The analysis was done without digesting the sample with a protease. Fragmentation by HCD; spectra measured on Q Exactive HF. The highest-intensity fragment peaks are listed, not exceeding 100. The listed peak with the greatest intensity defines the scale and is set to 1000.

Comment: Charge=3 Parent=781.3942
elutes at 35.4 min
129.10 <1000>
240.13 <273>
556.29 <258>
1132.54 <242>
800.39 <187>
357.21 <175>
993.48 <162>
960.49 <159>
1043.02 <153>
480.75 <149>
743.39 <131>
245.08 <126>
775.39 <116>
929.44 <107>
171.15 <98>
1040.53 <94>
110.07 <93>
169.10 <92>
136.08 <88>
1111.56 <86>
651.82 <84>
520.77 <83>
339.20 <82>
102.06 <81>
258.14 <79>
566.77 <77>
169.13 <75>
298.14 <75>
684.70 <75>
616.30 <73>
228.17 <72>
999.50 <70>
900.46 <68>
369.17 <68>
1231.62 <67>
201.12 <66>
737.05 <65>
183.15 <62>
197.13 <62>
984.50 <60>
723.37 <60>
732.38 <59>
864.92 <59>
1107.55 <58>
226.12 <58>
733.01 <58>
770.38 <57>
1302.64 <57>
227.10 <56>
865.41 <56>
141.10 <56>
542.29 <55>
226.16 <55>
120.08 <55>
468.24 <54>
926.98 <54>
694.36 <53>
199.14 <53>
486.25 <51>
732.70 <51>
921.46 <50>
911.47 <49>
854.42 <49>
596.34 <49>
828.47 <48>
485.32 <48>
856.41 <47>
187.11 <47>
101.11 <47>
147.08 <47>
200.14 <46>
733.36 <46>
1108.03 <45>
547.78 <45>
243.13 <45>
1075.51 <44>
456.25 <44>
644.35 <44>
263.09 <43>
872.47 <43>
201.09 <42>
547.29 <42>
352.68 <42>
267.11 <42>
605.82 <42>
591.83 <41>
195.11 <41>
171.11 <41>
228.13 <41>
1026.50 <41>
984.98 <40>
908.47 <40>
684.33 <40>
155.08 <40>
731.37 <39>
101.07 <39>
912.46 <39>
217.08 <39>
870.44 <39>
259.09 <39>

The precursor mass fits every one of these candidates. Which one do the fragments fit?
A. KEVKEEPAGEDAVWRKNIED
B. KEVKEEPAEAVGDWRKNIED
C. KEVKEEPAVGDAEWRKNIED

Option B: KEVKEEPAEAVGDWRKNIED.

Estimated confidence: 99%
Ion assignments: 101.11 [a1], 102.06 [immonium E], 141.10 [internal PA-CO], 169.10 [internal PA], 171.11 [internal AV], 200.14 [internal NI-CO], 201.09 [internal AE], 227.10 [internal EP], 228.13 [internal NI], 228.17 [internal VK], 240.13 [b2-H2O], 243.13 [internal IE], 245.08 [y2-H2O], 258.14 [b2], 259.09 [internal EE], 263.09 [y2], 298.14 [internal EPA], 339.20 [b3-H2O], 357.21 [b3], 369.17 [internal PAEA], 456.25 [b8(2+)], 480.75 [y7(2+)], 520.77 [b9(2+)], 547.29 [b10-H2O(2+)], 547.78 [b10-NH3(2+)], 556.29 [b10(2+)], 566.77 [y9(2+)], 596.34 [b5-H2O], 605.82 [b11(2+)], 616.30 [y10(2+)], 651.82 [y11(2+)], 743.39 [b6], 775.39 [p-H2O(3+)], 800.39 [y14(2+)], 854.42 [b15-NH3(2+)], 856.41 [y15-NH3(2+)], 864.92 [y15(2+)], 911.47 [b8], 926.98 [b16(2+)], 929.44 [y16(2+)], 960.49 [y7], 984.98 [y17-NH3(2+)], 993.48 [y17(2+)], 1040.53 [b9], 1043.02 [y18(2+)], 1075.51 [y8], 1107.55 [y19(2+)], 1111.56 [b10], 1132.54 [y9], 1231.62 [y10], 1302.64 [y11]